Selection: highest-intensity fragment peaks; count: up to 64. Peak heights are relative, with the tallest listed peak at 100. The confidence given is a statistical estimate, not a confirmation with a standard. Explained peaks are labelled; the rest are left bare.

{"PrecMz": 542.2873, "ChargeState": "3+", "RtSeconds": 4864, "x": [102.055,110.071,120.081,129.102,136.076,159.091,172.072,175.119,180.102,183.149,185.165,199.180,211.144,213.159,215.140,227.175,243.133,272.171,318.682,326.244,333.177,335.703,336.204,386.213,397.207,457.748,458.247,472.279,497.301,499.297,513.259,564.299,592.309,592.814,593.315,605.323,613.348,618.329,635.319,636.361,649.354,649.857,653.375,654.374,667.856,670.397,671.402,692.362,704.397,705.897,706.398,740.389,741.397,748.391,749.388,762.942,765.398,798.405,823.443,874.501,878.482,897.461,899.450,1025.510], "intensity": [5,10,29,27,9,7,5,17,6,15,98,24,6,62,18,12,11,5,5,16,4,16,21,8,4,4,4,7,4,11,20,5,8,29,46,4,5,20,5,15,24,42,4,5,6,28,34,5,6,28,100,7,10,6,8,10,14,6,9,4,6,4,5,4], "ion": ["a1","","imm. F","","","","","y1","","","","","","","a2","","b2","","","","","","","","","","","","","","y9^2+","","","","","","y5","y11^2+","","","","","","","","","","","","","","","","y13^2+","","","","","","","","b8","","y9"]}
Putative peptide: ELFPIPEADQPGRR [0.60]; alternatively EIFPIPEADQPGRR [0.30]
Mass alone cannot separate the I and L versions.
Likely also present: KYDLDLIEHINPR [z=3] - y2 (272.171), y3 (386.213), y4 (499.297), y5 (636.361), y6 (765.398), y7 (878.482)

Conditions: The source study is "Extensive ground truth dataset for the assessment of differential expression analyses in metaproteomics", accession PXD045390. The digesting enzyme was trypsin. Acquisition details: instrument Orbitrap Exploris 480, fragmentation HCD.